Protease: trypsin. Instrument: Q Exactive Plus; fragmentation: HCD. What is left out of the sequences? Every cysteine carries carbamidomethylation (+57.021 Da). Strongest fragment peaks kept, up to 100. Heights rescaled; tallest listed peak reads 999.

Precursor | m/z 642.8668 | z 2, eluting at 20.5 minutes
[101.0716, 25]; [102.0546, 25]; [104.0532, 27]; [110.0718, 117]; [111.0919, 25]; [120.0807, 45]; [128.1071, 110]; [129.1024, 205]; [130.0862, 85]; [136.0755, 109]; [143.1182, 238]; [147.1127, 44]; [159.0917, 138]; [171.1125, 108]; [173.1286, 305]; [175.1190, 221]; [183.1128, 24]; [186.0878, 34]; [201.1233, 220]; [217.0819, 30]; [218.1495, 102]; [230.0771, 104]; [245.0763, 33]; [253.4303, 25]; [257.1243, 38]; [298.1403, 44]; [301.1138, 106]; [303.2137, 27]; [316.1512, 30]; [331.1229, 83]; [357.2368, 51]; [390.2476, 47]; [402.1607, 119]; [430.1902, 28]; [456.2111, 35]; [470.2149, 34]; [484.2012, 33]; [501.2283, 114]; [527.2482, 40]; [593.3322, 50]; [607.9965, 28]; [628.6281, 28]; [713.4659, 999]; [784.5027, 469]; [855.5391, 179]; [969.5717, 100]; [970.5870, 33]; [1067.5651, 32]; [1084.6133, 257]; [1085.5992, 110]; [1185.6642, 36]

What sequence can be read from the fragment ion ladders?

The precursor at m/z 642.8668, charge 2+, has a neutral mass of 1283.719 Da.

y ions, from the C-terminus, starting at water plus a proton (19.018):
y1 175.1190: +156.1012 = R
y2 303.2137: +128.0947 = K
y3 390.2476: +87.0339 = S
y 713.4659: +323.2183 = a stretch that the mass alone does not identify
y 784.5027: +71.0368 = A
y 855.5391: +71.0364 = A
y 1084.6133: +229.0742 = possibly D + N (order not shown)
y 1185.6642: +101.0509 = T
The whole peptide (MH+) lies 99.06 above the last y ion, matching V

b ladder, starting at 1.007 for a proton, read from the N-terminus:
b2 201.1233: +200.1160 = possibly L/I + S, or T + V (order not shown)
b3 316.1512: +115.0279 = D
b4 430.1902: +114.0390 = N
b5 501.2283: +71.0381 = A

Together the steps give VTDNAA(323.2183 Da)SKR, with each open stretch written as its mass.

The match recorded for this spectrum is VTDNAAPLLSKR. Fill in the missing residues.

PLL weighs 323.221, for the gap of 323.2183.
The whole peptide comes to 1283.720 Da, against 1283.719 measured.

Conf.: 0.99
Annotation:
175.1190	y1
303.2137	y2
390.2476	y3
713.4659	y6
357.2368	y6++
784.5027	y7
855.5391	y8
1084.6133	y10
1185.6642	y11
593.3322	y11++
201.1233	b2
316.1512	b3
430.1902	b4
501.2283	b5
183.1128	b2-H2O
298.1403	b3-H2O
484.2012	b5-NH3
173.1286	a2
186.0878	int(NA)
217.0819	int(TD)
230.0771	int(DN)
257.1243	int(NAA)
301.1138	int(DNA)
331.1229	int(TDN)
402.1607	int(TDNA)